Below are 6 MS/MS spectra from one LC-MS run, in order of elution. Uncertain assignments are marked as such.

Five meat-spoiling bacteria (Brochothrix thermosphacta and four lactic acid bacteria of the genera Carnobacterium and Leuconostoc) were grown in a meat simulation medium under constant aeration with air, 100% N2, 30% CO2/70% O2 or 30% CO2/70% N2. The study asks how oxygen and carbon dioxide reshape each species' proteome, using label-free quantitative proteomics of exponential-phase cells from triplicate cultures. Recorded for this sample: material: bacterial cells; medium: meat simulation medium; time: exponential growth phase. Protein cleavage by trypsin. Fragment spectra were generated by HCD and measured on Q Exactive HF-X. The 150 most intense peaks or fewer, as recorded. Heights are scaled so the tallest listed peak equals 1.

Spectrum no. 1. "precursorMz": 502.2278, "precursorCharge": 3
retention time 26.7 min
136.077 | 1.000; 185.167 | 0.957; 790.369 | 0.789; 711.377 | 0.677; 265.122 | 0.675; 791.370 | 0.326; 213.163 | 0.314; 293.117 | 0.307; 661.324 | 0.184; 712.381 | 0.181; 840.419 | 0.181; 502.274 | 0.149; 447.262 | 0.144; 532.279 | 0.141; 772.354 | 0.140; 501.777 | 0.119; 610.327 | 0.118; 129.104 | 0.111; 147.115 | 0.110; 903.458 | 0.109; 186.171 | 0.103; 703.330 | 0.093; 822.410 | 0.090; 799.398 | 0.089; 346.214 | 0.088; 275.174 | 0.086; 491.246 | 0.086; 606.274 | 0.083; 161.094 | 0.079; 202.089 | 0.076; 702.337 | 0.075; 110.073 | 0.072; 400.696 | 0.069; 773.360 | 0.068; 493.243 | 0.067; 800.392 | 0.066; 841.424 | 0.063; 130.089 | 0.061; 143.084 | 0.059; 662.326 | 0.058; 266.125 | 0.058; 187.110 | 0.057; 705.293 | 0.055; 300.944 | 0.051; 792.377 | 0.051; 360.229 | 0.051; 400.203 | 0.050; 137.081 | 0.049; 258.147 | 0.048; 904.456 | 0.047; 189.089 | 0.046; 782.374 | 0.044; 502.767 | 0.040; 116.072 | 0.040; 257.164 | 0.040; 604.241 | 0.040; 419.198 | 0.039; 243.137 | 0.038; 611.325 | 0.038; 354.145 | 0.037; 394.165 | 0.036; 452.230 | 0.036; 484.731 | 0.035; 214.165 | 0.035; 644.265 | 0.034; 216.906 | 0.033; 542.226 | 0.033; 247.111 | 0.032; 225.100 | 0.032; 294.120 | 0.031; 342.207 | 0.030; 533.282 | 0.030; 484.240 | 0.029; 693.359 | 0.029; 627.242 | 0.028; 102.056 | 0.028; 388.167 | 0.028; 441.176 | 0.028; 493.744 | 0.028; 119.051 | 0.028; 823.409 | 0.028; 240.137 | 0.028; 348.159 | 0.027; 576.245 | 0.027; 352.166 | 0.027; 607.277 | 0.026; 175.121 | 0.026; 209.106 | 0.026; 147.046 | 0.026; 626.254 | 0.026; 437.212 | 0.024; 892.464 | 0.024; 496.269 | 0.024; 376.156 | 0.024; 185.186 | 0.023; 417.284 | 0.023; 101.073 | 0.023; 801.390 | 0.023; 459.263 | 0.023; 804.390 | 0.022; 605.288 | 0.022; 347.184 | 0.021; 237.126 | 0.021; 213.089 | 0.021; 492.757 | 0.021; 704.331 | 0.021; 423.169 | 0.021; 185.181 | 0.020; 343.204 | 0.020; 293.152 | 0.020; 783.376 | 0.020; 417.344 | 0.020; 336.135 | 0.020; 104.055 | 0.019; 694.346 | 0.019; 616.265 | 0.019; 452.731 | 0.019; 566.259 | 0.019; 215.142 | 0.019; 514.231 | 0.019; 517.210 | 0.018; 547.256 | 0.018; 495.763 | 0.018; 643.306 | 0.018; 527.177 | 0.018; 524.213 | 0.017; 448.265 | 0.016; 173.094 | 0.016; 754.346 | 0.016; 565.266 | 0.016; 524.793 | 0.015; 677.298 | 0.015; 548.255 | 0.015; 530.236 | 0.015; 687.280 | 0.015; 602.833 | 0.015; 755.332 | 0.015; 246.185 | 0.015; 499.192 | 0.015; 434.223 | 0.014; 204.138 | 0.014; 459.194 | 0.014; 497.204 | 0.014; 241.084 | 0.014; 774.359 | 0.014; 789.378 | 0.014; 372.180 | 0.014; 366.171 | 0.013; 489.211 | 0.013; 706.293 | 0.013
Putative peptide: TSESHYPPN[Deamidated]GMQR (75%); else anything else (25%)
Annotated peaks: 175.121 (y1), 434.223 (y3), 491.246 (y4), 606.274 (y5), 703.330 (y6), 352.166 (y6^2), 400.696 (y7^2), 189.089 (b2), 542.226 (b5), 705.293 (b6), 524.213 (b5-18), 687.280 (b6-18), 161.094 (a2), 514.231 (a5), 677.298 (a6), 101.073 (imm(Q)), 102.056 (imm(E)), 104.055 (imm(M)), 110.073 (imm(H)), 136.077 (imm(Y)), 137.081 (imm(Y) iso1), 607.277 (y5 iso1), 704.331 (y6 iso1), 706.293 (b6 iso1)

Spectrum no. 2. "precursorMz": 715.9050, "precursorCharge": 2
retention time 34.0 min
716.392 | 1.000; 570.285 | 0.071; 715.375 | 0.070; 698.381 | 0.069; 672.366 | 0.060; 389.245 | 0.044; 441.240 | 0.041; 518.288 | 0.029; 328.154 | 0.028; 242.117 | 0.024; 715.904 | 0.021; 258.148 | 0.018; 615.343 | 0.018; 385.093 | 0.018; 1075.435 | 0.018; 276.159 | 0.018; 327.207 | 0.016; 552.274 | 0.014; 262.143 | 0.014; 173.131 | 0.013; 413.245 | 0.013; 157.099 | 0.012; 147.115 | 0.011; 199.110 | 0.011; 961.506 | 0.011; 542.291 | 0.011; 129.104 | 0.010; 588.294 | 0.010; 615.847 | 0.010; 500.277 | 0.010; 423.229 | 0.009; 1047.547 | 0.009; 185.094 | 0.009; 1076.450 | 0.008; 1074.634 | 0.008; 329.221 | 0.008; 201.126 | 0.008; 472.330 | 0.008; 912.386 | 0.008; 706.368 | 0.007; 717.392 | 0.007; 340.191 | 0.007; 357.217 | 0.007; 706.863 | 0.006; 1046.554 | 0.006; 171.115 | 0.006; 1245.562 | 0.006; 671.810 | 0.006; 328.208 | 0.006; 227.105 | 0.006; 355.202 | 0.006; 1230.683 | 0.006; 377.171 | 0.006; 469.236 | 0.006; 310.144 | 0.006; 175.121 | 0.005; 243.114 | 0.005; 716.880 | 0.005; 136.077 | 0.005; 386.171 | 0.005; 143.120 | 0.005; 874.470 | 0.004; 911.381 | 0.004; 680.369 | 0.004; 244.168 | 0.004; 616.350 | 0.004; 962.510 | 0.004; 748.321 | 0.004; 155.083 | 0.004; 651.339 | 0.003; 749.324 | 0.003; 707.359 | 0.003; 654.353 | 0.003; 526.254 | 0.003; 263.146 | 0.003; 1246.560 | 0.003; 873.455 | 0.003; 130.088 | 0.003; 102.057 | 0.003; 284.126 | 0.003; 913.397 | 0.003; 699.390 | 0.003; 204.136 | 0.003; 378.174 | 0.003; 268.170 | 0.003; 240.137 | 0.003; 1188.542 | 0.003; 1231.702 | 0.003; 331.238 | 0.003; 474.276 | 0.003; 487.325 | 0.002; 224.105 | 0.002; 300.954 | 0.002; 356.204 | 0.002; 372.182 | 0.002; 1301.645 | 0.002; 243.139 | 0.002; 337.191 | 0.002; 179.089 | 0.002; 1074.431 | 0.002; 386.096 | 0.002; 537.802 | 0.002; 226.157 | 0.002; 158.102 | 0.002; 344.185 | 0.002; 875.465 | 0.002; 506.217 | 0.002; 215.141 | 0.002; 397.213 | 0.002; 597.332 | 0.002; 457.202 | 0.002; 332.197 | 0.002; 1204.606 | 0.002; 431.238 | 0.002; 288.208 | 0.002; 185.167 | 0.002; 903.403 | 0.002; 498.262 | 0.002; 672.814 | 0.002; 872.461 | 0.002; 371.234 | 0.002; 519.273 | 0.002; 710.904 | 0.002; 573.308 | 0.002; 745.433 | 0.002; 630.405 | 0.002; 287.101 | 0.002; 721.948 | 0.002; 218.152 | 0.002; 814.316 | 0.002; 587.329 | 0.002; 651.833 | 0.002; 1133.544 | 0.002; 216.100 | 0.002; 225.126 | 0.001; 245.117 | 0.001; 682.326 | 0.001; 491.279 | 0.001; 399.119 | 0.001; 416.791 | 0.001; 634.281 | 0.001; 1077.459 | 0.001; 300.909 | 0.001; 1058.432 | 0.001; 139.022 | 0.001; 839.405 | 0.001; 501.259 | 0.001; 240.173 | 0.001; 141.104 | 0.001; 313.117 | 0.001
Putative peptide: TVGVISEDK[Carbamidomethyl]IQGK (20%); else TVGVISED[Carbamidomethyl]KIQGK (10%); else TVGVISE[Carbamidomethyl]DKIQGK (10%); else anything else (60%)
Localization is not certain.
Annotated peaks for the leading candidate: 147.115 (y1), 204.136 (y2), 332.197 (y3), 630.405 (y5), 745.433 (y6), 874.470 (y7), 961.506 (y8), 537.802 (y9^2), 587.329 (y10^2), 1230.683 (y11), 201.126 (b2), 258.148 (b3), 357.217 (b4), 129.104 (y1-18), 130.088 (y1-17), 240.137 (b3-18), 173.131 (a2), 329.221 (a4), 715.904 (precursor^2), 102.057 (imm(E)), 875.465 (y7 iso1), 962.510 (y8 iso1)

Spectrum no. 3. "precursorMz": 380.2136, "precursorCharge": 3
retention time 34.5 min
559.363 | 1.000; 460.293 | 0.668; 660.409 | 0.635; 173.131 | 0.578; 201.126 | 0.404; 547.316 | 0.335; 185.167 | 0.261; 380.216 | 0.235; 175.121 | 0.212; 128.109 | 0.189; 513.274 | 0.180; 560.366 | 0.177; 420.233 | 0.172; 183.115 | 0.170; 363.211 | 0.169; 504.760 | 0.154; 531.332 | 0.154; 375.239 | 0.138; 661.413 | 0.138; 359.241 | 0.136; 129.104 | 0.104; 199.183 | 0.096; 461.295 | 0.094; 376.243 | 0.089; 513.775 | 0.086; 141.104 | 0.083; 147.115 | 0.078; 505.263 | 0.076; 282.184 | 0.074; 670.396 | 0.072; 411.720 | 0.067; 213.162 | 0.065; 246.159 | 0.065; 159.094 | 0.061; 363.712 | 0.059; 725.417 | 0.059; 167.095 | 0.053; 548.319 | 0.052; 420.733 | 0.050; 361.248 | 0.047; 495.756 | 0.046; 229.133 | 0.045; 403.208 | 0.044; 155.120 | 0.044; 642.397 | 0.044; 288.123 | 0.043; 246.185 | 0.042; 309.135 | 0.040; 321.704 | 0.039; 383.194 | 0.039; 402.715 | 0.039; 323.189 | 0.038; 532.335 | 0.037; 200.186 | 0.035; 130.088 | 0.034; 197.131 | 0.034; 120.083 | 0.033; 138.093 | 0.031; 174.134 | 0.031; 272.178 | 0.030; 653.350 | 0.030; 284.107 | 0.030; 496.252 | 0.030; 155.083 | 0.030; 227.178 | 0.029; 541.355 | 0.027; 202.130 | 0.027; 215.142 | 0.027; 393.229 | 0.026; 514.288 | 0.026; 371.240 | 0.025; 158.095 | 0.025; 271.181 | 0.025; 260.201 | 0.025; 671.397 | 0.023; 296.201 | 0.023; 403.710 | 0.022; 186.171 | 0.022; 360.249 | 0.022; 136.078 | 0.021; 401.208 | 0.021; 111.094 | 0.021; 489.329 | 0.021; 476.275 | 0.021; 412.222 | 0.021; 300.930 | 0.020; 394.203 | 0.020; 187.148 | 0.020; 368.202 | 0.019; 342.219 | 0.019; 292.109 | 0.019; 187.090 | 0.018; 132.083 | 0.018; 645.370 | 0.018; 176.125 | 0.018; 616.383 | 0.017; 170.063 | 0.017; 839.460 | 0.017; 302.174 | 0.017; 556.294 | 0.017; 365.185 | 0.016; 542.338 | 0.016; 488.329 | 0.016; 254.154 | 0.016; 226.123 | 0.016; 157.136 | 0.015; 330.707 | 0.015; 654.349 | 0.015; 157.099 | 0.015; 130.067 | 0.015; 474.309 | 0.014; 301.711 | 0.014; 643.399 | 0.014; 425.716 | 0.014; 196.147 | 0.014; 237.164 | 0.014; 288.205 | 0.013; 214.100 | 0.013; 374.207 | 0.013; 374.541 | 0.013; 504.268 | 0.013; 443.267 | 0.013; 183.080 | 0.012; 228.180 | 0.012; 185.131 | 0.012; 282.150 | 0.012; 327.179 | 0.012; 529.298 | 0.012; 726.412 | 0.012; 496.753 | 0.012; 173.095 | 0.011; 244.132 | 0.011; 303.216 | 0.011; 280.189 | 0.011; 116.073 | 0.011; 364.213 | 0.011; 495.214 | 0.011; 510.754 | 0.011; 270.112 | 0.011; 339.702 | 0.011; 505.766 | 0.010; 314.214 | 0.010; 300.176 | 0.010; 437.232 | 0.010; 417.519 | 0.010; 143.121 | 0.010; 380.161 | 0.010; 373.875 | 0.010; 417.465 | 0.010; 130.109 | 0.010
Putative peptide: LWNH[Carbamidomethyl]GSVIR (90%)
Mass error: +12.8 ppm; Explained intensity: 20%; Bond coverage: 7 of 8; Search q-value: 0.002; Source protein: Decarboxylating 6-phosphogluconate dehydrogenase (gnd, A0AB35G114); Order not fixed by the main ion series: S6-V7
Annotated peaks: 175.121 (y1), 288.205 (y2), 474.309 (y4), 531.332 (y5), 725.417 (y6), 363.211 (y6^2), 839.460 (y7), 420.233 (y7^2), 513.274 (y8^2), 300.176 (b2), 158.095 (y1-17), 271.181 (y2-17), 411.720 (y7-17^2), 504.268 (y8-18^2), 504.760 (y8-17^2), 272.178 (a2), 374.207 (precursor-18^3), 380.216 (precursor^3), 159.094 (imm(W)), 176.125 (y1 iso1), 363.712 (y6^2 iso1), 364.213 (y6^2 iso2), 374.541 (precursor-18^3 iso1), 412.222 (y7-17^2 iso1), 420.733 (y7^2 iso1), 505.263 (y8-17^2 iso1), 505.766 (y8-17^2 iso2), 513.775 (y8^2 iso1), 532.335 (y5 iso1)

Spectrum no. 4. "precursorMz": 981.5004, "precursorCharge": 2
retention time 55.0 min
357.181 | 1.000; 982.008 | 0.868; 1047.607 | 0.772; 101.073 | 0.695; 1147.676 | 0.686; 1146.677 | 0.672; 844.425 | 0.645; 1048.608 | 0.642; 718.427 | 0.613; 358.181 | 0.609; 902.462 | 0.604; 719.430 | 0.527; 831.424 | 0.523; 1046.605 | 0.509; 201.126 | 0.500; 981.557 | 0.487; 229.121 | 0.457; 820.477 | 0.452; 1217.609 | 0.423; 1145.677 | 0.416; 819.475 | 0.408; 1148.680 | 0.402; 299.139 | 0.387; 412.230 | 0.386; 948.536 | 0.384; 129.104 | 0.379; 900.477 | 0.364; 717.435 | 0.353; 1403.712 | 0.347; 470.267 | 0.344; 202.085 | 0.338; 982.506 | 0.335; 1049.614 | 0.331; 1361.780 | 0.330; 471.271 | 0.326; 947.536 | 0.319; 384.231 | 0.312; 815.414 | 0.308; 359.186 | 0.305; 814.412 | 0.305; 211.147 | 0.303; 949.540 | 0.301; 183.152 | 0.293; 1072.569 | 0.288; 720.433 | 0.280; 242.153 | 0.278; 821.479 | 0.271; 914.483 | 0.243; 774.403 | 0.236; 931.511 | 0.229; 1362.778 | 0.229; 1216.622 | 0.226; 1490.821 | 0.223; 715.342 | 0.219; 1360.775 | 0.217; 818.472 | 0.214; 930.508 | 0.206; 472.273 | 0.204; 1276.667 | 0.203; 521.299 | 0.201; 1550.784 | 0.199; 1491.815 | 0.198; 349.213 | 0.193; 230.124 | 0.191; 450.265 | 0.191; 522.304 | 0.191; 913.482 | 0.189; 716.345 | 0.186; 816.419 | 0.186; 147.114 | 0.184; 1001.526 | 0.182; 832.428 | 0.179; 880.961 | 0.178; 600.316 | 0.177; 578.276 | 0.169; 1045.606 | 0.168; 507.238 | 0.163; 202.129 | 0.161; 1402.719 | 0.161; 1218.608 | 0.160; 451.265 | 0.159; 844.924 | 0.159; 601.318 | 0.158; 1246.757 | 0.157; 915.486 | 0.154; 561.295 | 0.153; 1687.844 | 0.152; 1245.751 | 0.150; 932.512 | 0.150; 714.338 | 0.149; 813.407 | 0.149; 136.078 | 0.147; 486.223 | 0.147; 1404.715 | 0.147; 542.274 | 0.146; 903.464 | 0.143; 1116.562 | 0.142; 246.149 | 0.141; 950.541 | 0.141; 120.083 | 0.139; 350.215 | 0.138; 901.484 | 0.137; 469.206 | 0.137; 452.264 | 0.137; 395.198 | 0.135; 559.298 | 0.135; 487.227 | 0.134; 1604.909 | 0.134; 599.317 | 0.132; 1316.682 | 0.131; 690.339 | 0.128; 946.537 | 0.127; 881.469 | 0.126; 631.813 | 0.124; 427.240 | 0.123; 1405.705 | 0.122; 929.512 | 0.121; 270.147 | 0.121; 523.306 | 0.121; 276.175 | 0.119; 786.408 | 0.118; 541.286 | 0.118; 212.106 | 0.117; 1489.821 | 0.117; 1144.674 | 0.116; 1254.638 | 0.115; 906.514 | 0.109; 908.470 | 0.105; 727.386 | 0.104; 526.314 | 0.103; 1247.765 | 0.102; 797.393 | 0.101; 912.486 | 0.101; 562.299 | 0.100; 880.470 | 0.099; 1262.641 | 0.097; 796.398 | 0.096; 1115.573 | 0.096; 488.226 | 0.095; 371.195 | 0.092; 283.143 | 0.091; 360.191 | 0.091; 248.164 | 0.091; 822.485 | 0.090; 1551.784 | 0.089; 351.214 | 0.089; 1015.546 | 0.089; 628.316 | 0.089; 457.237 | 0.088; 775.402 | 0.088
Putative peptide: SNPLFSVTN[Deamidated]TPIEAEDVK (98%)
Mass error: +11.9 ppm; Explained intensity: 17%; Bond coverage: 12 of 17; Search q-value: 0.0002; Order not fixed by the main ion series: S1-N2, P11-I12, A14-V17
Annotated peaks: 147.114 (y1), 561.295 (y5), 690.339 (y6), 900.477 (y8), 1001.526 (y9), 1116.562 (y10), 1217.609 (y11), 1316.682 (y12), 1403.712 (y13), 1550.784 (y14), 880.961 (y16^2), 202.085 (b2), 299.139 (b3), 412.230 (b4), 559.298 (b5), 129.104 (y1-18), 786.408 (y7-17), 395.198 (b4-17), 541.286 (b5-18), 542.274 (b5-17), 628.316 (b6-18), 727.386 (b7-18), 1254.638 (b12-18), 384.231 (a4), 120.083 (imm(F)), 562.299 (y5 iso1), 881.469 (y16^2 iso1), 901.484 (y8 iso1), 1218.608 (y11 iso1), 1404.715 (y13 iso1), 1551.784 (y14 iso1)

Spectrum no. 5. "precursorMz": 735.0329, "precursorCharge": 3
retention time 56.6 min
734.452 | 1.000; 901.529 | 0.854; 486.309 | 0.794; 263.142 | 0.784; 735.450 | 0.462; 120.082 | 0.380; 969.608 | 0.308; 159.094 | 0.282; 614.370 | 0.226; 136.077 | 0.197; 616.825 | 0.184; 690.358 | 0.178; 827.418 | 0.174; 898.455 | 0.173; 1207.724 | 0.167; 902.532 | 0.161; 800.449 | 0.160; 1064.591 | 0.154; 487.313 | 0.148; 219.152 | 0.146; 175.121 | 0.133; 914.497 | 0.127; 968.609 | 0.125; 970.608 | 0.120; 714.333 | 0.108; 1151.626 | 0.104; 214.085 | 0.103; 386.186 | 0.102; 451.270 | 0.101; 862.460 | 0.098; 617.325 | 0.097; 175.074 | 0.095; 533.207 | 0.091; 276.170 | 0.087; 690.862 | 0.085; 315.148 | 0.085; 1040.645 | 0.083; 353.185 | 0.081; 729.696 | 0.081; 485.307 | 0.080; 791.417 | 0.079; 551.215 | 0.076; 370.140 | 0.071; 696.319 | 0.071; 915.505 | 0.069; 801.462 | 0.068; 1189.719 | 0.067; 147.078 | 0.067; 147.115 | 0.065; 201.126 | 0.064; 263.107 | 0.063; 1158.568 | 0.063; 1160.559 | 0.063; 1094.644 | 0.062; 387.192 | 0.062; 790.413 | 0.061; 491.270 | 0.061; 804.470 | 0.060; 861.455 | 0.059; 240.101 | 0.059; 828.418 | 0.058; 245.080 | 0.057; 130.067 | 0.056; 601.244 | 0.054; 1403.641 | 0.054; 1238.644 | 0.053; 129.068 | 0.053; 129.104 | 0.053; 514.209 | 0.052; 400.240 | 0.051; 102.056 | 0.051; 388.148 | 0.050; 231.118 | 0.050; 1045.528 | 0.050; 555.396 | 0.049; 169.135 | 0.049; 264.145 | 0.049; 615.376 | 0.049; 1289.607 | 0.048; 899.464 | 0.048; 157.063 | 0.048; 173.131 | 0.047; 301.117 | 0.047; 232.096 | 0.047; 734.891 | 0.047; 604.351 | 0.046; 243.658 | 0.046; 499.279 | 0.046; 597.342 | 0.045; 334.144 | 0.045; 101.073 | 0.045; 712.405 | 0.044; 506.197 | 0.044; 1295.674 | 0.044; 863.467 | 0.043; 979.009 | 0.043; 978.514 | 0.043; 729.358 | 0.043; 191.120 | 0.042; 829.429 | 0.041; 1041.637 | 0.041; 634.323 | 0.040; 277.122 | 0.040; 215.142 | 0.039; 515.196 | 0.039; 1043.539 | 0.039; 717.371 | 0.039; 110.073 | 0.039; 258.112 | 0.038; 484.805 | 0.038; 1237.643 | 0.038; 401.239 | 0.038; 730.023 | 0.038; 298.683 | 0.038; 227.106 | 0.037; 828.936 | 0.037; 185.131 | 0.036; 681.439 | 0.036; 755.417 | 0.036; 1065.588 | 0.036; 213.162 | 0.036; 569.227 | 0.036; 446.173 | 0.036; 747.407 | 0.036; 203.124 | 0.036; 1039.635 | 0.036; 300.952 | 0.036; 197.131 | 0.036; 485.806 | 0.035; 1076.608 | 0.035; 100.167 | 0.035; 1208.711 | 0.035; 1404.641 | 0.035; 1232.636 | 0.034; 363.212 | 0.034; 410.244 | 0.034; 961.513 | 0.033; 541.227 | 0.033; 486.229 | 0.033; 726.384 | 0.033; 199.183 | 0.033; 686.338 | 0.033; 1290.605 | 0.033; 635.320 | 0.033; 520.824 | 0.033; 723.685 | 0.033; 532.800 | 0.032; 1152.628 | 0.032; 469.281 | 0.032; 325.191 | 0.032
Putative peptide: SSAMHSLIAFDENWQPLTR (99%)
Mass error: +10.9 ppm; Explained intensity: 32%; Bond coverage: 14 of 18; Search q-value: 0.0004; Order not fixed by the main ion series: A3-H5, P16-L17
Annotated peaks: 175.121 (y1), 276.170 (y2), 486.309 (y4), 243.658 (y4^2), 614.370 (y5), 800.449 (y6), 914.497 (y7), 1043.539 (y8), 1158.568 (y9), 175.074 (b2), 514.209 (b5), 601.244 (b6), 714.333 (b7), 827.418 (b8), 898.455 (b9), 1045.528 (b10), 1160.559 (b11), 1289.607 (b12), 1403.641 (b13), 469.281 (y4-17), 597.342 (y5-17), 298.683 (y5-18^2), 157.063 (b2-18), 696.319 (b7-18), 147.078 (a2), 686.338 (a7), 729.358 (precursor-17^3), 334.144 (internal AFD), 451.270 (internal HSLI), 506.197 (internal FDEN), 101.073 (imm(Q)), 102.056 (imm(E)), 110.073 (imm(H)), 120.082 (imm(F)), 159.094 (imm(W)), 487.313 (y4 iso1), 615.376 (y5 iso1), 729.696 (precursor-17^3 iso1), 828.418 (b8 iso1), 899.464 (b9 iso1), 915.505 (y7 iso1), 1290.605 (b12 iso1), 1404.641 (b13 iso1)

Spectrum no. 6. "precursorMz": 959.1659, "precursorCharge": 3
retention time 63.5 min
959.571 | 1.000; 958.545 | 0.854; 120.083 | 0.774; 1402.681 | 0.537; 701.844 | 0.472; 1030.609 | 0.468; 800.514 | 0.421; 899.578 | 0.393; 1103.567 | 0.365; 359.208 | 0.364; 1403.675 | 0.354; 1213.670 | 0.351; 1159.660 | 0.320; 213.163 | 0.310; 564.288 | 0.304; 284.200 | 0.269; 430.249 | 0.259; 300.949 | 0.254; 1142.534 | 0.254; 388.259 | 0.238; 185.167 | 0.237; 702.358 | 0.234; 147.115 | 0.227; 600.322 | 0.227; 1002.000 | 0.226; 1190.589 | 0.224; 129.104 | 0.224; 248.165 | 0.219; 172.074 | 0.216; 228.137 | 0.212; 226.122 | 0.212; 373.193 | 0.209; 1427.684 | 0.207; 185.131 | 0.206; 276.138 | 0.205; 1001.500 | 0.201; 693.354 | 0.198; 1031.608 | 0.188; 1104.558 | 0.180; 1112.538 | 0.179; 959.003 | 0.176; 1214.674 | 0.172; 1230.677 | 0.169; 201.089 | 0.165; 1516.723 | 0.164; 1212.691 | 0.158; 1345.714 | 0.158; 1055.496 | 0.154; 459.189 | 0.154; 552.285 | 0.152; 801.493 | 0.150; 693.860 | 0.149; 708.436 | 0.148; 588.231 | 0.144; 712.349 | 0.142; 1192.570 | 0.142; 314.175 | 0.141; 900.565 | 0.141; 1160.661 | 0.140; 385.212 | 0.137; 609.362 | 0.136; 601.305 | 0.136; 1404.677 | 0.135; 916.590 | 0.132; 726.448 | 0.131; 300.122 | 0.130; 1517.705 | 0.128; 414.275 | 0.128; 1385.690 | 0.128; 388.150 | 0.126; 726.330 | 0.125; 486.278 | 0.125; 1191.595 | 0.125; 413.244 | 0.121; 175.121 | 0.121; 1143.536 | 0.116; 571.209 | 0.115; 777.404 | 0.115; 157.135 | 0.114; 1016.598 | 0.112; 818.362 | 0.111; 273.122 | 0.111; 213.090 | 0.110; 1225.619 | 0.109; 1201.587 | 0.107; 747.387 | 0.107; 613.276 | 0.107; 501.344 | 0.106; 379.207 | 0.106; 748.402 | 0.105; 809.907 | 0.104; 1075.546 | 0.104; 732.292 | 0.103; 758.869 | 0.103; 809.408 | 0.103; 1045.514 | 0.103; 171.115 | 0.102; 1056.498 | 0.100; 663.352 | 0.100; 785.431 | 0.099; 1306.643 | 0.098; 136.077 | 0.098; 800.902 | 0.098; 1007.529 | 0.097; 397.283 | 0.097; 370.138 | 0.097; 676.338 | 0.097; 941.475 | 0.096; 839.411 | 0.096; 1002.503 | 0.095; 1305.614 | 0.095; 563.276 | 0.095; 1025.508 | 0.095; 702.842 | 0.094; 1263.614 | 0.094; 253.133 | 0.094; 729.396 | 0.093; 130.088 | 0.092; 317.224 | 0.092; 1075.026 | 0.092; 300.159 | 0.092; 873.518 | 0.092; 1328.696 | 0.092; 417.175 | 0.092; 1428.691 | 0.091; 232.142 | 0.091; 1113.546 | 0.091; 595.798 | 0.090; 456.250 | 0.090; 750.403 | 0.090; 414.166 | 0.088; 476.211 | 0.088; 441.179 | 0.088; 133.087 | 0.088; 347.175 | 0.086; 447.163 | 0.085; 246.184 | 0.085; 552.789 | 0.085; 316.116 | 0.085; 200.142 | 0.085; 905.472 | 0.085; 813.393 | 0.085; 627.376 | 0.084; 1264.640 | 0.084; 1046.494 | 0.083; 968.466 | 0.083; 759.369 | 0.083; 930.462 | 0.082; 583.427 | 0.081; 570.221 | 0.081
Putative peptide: LVALETVFPQFINPDSPTQNVGGAMTK via the M+1 peak (40%); else LVALETVFPQFIN[Deamidated]PDSPTQNVGGAMTK (30%); else LVALETVFPQ[Deamidated]FINPDSPTQNVGGAMTK (20%)
Deamidation and a 13C precursor both add about 1 Da.
Source protein: DNA ligase (ligA, A0ABM9UZ03)
Annotated peaks for the leading candidate: 147.115 (y1), 248.165 (y2), 379.207 (y3), 564.288 (y6), 663.352 (y7), 777.404 (y8), 905.472 (y9), 1103.567 (y11), 552.285 (y11^2), 1190.589 (y12), 595.798 (y12^2), 1305.614 (y13), 1402.681 (y14), 701.844 (y14^2), 1516.723 (y15), 758.869 (y15^2), 1001.500 (y19^2), 1075.026 (y20^2), 213.163 (b2), 284.200 (b3), 397.283 (b4), 627.376 (b6), 726.448 (b7), 873.518 (b8), 129.104 (y1-18), 130.088 (y1-17), 609.362 (b6-18), 708.436 (b7-18), 185.167 (a2), 300.122 (internal PDS), 314.175 (internal ALE), 373.193 (internal FPQ), 413.244 (internal VALE), 414.166 (internal NPDS), 486.278 (internal PQFI), 600.322 (internal PQFIN), 120.083 (imm(F)), 552.789 (y11^2 iso1), 759.369 (y15^2 iso1), 1002.000 (y19^2 iso1), 1002.503 (y19^2 iso2), 1191.595 (y12 iso1), 1403.675 (y14 iso1), 1404.677 (y14 iso2)